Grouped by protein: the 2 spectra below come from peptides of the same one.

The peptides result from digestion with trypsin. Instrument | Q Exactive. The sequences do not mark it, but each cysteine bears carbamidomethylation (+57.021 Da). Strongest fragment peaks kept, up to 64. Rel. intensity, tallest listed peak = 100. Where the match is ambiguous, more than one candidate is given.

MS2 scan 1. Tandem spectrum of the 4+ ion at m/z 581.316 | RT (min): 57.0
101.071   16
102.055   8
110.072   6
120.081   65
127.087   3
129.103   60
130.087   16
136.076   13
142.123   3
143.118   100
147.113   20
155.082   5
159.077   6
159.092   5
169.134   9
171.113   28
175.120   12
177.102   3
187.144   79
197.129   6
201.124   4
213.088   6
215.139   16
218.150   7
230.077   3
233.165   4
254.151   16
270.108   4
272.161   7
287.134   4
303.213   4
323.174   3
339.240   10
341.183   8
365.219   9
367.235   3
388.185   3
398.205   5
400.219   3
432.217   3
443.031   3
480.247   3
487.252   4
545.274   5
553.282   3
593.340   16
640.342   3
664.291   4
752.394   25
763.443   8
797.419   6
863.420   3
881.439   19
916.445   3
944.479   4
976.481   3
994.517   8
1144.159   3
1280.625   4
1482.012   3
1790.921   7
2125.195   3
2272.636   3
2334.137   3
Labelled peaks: immonium Q at 101.071, immonium E at 102.055, immonium F at 120.081, int GP-CO at 127.087, y1-H2O at 129.103, y1-NH3 at 130.087, a2 at 143.118, y1 at 147.113, int GP at 155.082, int SA at 159.077, b2 at 171.113, int LT-CO at 187.144, int LT-H2O at 197.129, y2-NH3 at 201.124, int PD at 213.088, int LT at 215.139, y2 at 218.150, b3-H2O at 254.151, int GPD at 270.108, b3 at 272.161, int SAQ at 287.134, int PDK at 341.183, y3 at 365.219, b4-H2O at 367.235, int GSKD at 388.185, int GPDK at 398.205, int ISAQ at 400.219, y8-H2O²⁺ at 432.217, y4 at 480.247, y10-NH3²⁺ at 553.282, y7 at 752.394, y8-H2O at 863.420, y8 at 881.439, y9 at 994.517, y12 at 1280.625, y17 at 1790.921
Peptide: GLTIFGPDKISAQLEGSKDFAK (firm, 99%)

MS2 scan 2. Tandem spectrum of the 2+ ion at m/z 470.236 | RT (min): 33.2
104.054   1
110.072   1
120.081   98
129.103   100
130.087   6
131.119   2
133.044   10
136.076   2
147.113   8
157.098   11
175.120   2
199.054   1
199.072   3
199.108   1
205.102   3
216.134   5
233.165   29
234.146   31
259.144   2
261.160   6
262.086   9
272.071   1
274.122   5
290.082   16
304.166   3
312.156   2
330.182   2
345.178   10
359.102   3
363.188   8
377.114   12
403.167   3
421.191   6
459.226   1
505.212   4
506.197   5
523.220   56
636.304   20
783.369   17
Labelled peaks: immonium F at 120.081, a2 at 129.103, y1-NH3 at 130.087, immonium C(cam) at 133.044, y1 at 147.113, b2 at 157.098, y2-H2O at 216.134, int FI-CO at 233.165, y2 at 234.146, int FI at 261.160, int CE-CO at 262.086, int CE-H2O at 272.071, int IC at 274.122, int CE at 290.082, b3 at 304.166, y3-H2O at 345.178, int CES-H2O at 359.102, y3 at 363.188, int CES at 377.114, int ICE at 403.167, int FIC at 421.191, y4-H2O at 505.212, y4-NH3 at 506.197, y4 at 523.220, y5 at 636.304, y6 at 783.369
Peptide: GVFICESK (firm, 99%)

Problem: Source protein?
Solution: Phosphoribosylamine--glycine ligase (purD, A0A0B7GZP3, Treponema phagedenis).

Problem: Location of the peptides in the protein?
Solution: GLTIFGPDKISAQLEGSKDFAK (86-107), GVFICESK (152-159).

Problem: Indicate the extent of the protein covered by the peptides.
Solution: Of the 416 residues in the protein, the peptides cover 30, or 7%.